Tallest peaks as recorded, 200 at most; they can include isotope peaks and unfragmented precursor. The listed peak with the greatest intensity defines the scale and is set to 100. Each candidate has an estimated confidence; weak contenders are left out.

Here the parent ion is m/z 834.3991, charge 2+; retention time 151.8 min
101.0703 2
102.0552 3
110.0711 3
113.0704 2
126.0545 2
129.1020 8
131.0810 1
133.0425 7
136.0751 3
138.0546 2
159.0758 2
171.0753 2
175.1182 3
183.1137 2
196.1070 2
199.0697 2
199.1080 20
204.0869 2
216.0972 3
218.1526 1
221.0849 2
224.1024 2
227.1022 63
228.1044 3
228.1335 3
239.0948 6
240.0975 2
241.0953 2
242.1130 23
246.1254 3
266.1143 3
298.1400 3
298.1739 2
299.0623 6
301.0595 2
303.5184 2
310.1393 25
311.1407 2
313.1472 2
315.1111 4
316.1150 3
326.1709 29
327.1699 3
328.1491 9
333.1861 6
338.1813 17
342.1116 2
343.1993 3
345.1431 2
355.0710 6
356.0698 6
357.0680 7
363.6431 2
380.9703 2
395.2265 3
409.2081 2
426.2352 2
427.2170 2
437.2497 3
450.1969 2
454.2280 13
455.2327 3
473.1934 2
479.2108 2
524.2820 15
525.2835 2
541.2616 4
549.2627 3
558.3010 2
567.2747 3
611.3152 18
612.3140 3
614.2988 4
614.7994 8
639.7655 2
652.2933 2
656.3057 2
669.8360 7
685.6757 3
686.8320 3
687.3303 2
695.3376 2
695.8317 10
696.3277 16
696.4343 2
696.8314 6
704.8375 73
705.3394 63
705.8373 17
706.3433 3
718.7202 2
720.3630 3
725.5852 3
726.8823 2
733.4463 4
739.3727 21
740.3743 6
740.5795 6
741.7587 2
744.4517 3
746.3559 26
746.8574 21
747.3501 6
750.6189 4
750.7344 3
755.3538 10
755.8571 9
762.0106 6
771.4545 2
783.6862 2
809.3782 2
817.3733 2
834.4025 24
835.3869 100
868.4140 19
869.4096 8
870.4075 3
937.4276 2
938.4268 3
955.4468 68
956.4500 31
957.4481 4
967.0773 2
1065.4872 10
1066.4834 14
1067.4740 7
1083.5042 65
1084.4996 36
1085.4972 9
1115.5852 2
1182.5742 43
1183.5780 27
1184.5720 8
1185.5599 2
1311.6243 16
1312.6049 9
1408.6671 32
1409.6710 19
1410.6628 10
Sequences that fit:
  ASTPEVQSEQSSVRY, very strong
Modifications: none
Calculated mass: 1666.7798 Da
Error: +2.3 ppm
Precursor neutral mass: 1666.784 Da
Fragment matches:
y12²⁺: 704.8375
y8: 955.4468
y9: 1083.5042
y12²⁺ iso1: 705.3394
internal-PE: 227.1022
y10: 1182.5742
y9 iso1: 1084.4996
y12: 1408.6671
y8 iso1: 956.4500
internal-PEV: 326.1709
y10 iso1: 1183.5780
y13-H2O²⁺: 746.3559
internal-TPE-H2O: 310.1393
b3-H2O: 242.1130
y6: 739.3727
y13-H2O²⁺ iso1: 746.8574
internal-TP: 199.1080
y12 iso1: 1409.6710
y7: 868.4140
y5: 611.3152
y12²⁺ iso2: 705.8373
y2: 338.1813
y12-H2O²⁺ iso1: 696.3277
y11: 1311.6243
y4: 524.2820
y9-NH3: 1066.4834
internal-PEVQ: 454.2280
y12-H2O²⁺: 695.8317
y13²⁺: 755.3538
y9-H2O: 1065.4872
y12 iso2: 1410.6628
internal-TPE: 328.1491
b13-H2O: 1312.6049
y13²⁺ iso1: 755.8571
y9 iso2: 1085.4972
y10 iso2: 1184.5720
y7 iso1: 869.4096
y12-H2O²⁺ iso2: 696.8314
y6 iso1: 740.3743
internal-PEVQS: 541.2616
y8 iso2: 957.4481
internal-PE iso1: 228.1044
b6-H2O: 567.2747
internal-VQ: 228.1335
imm. Y: 136.0751
internal-PEVQ iso1: 455.2327
y5 iso1: 612.3140
y7 iso2: 870.4075
y3: 437.2497
imm. E: 102.0552
y8-NH3: 938.4268
internal-QS: 216.0972
y12²⁺ iso3: 706.3433
y8-H2O: 937.4276
internal-TPEV: 427.2170
b7-H2O: 695.3376
internal-TPE-H2O iso1: 311.1407
y4 iso1: 525.2835
y11²⁺: 656.3057
imm. Q: 101.0703
b2: 159.0758
a2: 131.0810

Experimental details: Taxonomy: Homo sapiens. Conditions of this sample: material: ejaculated spermatozoa. Tandem mass spectra were obtained by HCD.